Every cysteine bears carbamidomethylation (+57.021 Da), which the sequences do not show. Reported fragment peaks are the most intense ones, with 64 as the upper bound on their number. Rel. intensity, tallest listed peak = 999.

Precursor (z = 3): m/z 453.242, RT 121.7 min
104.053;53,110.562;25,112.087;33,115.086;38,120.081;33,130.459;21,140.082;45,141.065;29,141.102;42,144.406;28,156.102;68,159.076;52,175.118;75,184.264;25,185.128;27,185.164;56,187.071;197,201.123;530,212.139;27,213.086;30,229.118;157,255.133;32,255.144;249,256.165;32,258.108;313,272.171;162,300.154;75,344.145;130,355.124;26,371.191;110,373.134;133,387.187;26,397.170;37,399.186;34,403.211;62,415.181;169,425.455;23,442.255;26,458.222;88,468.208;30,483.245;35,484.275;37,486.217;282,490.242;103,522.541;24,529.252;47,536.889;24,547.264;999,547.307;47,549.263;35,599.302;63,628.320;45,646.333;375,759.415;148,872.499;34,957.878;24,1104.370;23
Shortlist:
* DIDAAILVGSMPR [moderate]
* DLDAAILVGSMPR [very low]
Leucine and isoleucine cannot be told apart here.
Observed mass: 1356.704 Da
Identified fragments, assuming the first:
104.053;53 immonium M,110.562;25 ?,112.087;33 immonium R-NH3,115.086;38 ?,120.081;33 ?,130.459;21 ?,140.082;45 ?,141.065;29 ?,141.102;42 ?,144.406;28 ?,156.102;68 ?,159.076;52 internal DA-CO,175.118;75 y(1)+,184.264;25 ?,185.128;27 internal AI,185.164;56 ?,187.071;197 internal DA,201.123;530 a(2)+,212.139;27 ?,213.086;30 ?,229.118;157 b(2)+,255.133;32 ?,255.144;249 y(2)-NH3+,256.165;32 internal AAI,258.108;313 internal DAA,272.171;162 y(2)+,300.154;75 internal IDA,344.145;130 b(3)+,355.124;26 ?,371.191;110 internal IDAA,373.134;133 ?,387.187;26 a(4)+,397.170;37 b(4)-H2O+,399.186;34 ?,403.211;62 y(3)+,415.181;169 b(4)+,425.455;23 ?,442.255;26 ?,458.222;88 a(5)+,468.208;30 b(5)-H2O+,483.245;35 ?,484.275;37 ?,486.217;282 b(5)+,490.242;103 y(4)+,522.541;24 ?,529.252;47 y(5)-H2O+,536.889;24 ?,547.264;999 y(5)+,547.307;47 ?,549.263;35 ?,599.302;63 b(6)+,628.320;45 y(6)-H2O+,646.333;375 y(6)+,759.415;148 y(7)+,872.499;34 y(8)+,957.878;24 ?,1104.370;23 ?

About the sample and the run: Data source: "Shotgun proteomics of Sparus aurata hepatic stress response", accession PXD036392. Source species: Sparus aurata. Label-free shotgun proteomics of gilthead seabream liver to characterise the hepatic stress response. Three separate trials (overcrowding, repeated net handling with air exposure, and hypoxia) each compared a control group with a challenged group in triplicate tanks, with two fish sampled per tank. Experimental condition: material: liver; trial: overcrowding; time: 54 days. Digested with trypsin. Analysis was carried out on Q Exactive.